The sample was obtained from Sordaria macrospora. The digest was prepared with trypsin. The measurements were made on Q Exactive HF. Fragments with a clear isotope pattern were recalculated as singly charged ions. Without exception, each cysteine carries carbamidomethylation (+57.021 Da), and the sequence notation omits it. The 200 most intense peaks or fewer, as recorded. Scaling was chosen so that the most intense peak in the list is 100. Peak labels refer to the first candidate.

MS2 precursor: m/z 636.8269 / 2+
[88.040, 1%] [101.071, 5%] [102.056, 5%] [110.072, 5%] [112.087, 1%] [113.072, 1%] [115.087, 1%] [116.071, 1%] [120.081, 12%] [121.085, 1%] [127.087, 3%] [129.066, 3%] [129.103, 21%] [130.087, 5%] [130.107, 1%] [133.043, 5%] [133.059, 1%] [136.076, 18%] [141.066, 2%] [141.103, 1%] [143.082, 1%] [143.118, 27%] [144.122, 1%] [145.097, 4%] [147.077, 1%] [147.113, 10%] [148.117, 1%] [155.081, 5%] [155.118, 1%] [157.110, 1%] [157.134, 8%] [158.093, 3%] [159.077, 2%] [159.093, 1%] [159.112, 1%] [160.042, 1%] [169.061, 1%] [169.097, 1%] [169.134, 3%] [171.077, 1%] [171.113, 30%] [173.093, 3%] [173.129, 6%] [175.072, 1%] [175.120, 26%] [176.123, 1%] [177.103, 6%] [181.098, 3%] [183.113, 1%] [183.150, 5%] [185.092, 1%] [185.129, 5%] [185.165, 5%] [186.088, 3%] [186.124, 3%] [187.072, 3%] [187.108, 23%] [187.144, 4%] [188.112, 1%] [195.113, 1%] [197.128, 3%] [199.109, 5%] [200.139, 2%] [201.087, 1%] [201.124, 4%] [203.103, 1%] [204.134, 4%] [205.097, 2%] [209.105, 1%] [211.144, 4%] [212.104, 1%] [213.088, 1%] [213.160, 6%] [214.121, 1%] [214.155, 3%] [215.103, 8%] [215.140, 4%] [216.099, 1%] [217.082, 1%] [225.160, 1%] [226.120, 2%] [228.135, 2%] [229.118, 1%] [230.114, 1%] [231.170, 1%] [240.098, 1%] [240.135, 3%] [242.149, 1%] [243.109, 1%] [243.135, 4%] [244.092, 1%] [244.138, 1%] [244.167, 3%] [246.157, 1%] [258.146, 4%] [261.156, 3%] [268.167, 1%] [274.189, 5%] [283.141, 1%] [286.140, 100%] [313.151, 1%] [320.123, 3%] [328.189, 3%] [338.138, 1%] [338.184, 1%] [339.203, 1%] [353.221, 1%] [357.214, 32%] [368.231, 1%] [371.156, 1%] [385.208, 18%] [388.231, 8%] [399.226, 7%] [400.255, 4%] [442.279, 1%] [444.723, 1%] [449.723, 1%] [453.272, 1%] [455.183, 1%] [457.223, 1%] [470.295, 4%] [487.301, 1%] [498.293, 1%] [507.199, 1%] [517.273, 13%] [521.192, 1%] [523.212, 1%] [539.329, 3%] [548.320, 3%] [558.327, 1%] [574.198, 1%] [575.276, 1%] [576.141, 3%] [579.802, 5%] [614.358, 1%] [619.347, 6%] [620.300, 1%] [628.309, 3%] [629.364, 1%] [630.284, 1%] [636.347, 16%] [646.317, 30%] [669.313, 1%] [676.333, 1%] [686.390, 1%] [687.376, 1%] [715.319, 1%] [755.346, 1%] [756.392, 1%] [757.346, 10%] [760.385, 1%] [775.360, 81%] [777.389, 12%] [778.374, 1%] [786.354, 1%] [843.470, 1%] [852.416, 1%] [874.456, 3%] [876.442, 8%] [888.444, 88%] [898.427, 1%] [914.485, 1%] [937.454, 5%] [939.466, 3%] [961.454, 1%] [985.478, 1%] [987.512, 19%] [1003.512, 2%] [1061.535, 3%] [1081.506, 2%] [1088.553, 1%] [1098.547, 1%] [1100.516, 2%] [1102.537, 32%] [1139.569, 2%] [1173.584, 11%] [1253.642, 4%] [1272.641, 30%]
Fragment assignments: {"175.120": "y1 +R", "274.189": "y2 +V", "388.231": "y3 +N", "517.273": "y4 +E", "646.317": "y5 +E", "775.360": "y6 +E", "888.444": "y7 +I", "444.723": "y7(2+)", "987.512": "y8 +V", "1102.537": "y9 +D", "1173.584": "y10 +A", "171.113": "b2 +VA", "286.140": "b3 +D", "385.208": "b4 +V", "498.293": "b5 +I", "157.110": "y1-H2O", "158.093": "y1-NH3", "757.346": "y6-H2O", "1081.506": "b10-NH3", "143.118": "a2", "258.146": "a3", "357.214": "a4", "470.295": "a5", "628.309": "prec-NH3(2+)", "1272.641": "prec", "159.077": "int(AD-CO)", "185.165": "int(VI-CO)", "186.124": "int(NV-CO)", "187.072": "int(AD)", "187.108": "int(DV-CO)", "213.160": "int(VI)", "214.121": "int(NV)", "215.103": "int(DV)", "215.140": "int(IE-CO)", "216.099": "int(EN-CO)", "243.135": "int(IE)", "244.092": "int(EN)", "328.189": "int(DVI)", "399.226": "int(ADVI)", "88.040": "imm D", "102.056": "imm E", "112.087": "imm R-NH3", "144.122": "a2 isotope", "176.123": "y1 isotope", "188.112": "int(DV-CO) isotope", "244.138": "int(IE) isotope"}
Top hit: VADVIEEENVR
How sure: near certain
Monoisotopic mass: 1271.6357 Da | Precursor error: +2.7 ppm | Matched intensity: 66% | Bond coverage: 10 of 10 | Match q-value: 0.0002 | Protein match: mRNA decay factor PAT1 domain-containing protein (SMACR_04662, A0A8S8ZVE5) | Order not shown by the fragments: none